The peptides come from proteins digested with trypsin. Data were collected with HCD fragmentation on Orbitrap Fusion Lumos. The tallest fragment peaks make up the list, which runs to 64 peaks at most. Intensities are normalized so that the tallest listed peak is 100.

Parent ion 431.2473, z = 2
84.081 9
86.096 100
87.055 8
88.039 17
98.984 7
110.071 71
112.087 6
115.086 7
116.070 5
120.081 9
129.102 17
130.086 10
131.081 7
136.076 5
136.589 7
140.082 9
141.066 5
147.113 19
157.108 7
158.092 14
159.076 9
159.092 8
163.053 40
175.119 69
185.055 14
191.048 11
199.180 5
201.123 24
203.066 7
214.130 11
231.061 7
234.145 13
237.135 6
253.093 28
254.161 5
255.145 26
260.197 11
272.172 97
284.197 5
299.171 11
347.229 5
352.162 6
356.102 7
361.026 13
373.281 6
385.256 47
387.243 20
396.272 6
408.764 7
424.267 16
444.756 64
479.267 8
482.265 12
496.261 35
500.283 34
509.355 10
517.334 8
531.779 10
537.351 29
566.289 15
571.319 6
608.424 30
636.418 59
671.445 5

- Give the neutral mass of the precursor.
  It is 860.480 Da, since (m/z − 1.00728) × 2 gives that value.

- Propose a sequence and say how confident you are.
  1. SCNALLLK: probable

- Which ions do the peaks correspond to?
  y1 at 147.113 | y2 at 260.197 | y3 at 373.281 | y6 at 671.445 | b2 at 191.048 | y1-H2O at 129.102 | y1-NH3 at 130.086 | a2 at 163.053 | imm K-NH3 at 84.081 | imm L/I at 86.096 | imm N at 87.055

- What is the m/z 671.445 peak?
  At m/z 671.445: y6, corresponding to the last 6 residues (NALLLK), charge 1+.